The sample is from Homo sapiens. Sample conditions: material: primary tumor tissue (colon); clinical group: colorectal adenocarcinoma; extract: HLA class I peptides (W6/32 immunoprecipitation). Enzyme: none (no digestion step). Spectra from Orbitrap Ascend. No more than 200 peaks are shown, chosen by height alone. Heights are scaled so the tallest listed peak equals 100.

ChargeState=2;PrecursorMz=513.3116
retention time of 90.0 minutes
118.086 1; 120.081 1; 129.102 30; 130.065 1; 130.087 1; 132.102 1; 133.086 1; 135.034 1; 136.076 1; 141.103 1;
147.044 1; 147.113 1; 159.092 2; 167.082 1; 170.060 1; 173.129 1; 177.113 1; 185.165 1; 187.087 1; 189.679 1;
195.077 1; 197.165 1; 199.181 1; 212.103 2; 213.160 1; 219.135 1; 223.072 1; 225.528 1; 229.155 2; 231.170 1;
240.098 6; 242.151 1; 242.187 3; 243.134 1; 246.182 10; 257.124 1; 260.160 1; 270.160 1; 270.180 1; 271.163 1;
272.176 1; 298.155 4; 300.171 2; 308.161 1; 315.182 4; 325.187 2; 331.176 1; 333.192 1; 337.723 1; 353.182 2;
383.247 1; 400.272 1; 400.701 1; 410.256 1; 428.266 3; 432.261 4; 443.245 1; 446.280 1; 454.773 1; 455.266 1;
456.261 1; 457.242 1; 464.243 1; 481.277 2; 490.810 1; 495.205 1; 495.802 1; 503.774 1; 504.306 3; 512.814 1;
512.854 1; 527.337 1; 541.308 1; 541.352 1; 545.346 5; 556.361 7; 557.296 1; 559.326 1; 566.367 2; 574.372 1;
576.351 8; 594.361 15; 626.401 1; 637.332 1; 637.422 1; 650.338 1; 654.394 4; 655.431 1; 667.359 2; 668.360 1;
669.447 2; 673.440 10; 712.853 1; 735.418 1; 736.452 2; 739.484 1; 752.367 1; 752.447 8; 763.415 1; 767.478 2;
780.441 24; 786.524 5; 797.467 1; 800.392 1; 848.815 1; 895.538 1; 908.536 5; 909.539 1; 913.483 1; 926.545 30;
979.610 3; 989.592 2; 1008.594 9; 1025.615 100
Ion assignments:
p	1025.615
b6	780.441
b5	594.361
y5	673.440
y2	246.182
a6	752.447
b5-H2O	576.351
internal KLWK	556.361
b2	240.098
y6	786.524
b7	908.536
y4	545.346
y3	432.261
internal KLW	428.266
p-H2O 2+	504.306
a3	325.187
b3	353.182
immonium W	159.092
b4	481.277
a5	566.367
a2	212.103
y2-NH3	229.155
b6-NH3	763.415
y1	118.086
internal IKLW	541.352
b2-NH3	223.072
y4-H2O	527.337
b7 2+	454.773
b7 isotope	909.539
Rank 1: (-17.03)-QQIKLWKV
P(correct): 99%
Chemical formula: C50H80N12O11 | Theoretical neutral mass: 1024.6070 Da | Precursor mass error: +1.7 ppm | Intensity explained: 63% | Cleavages seen: 6 of 7 | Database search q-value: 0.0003 | Protein match: Histone RNA hairpin-binding protein (SLBP, Q14493) | Residues: 185-192 | Protein's organism: Homo sapiens | Measured neutral mass: 1024.609 Da